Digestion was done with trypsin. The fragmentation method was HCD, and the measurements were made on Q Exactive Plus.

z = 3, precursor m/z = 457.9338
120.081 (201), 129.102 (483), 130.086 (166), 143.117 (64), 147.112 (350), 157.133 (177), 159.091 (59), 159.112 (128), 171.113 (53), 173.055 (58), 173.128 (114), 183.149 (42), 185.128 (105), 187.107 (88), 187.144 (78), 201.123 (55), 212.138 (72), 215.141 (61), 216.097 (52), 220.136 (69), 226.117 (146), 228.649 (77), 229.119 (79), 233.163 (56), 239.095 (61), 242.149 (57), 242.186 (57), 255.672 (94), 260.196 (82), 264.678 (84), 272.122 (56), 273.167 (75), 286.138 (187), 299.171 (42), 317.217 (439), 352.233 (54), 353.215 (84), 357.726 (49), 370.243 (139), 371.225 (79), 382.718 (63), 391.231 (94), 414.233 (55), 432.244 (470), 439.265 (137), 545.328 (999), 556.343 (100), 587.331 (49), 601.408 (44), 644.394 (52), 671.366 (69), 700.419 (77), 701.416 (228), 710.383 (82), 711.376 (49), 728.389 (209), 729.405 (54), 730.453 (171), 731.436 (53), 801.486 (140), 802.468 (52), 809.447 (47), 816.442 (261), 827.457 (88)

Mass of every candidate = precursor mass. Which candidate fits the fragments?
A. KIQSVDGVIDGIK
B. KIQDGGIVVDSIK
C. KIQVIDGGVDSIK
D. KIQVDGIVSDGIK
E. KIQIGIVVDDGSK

It's A: KIQSVDGVIDGIK. The matched b and y ions number 17 for A, 4 for B, 4 for C, 8 for D and 3 for E.

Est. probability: 0.99
Peaks accounted for:
129.10 y1-H2O
130.09 y1-NH3
143.12 int. GI-CO
147.11 y1
159.11 y3²⁺
171.11 int. GI
173.06 int. DG
187.11 int. SV
201.12 int. ID-CO
216.10 int. QS
220.14 b4-H2O²⁺
229.12 int. ID
242.15 int. IQ
242.19 b2
260.20 y2
272.12 int. VDG
273.17 y5²⁺
286.14 int. IDG
317.22 y3
352.23 b3-H2O
353.22 b3-NH3
370.24 b3
414.23 b8²⁺
432.24 y4
439.27 b4-H2O
545.33 y5
556.34 b5
644.39 y6
671.37 b6
701.42 y7
710.38 b7-H2O
728.39 b7
809.45 b8-H2O
816.44 y8
827.46 b8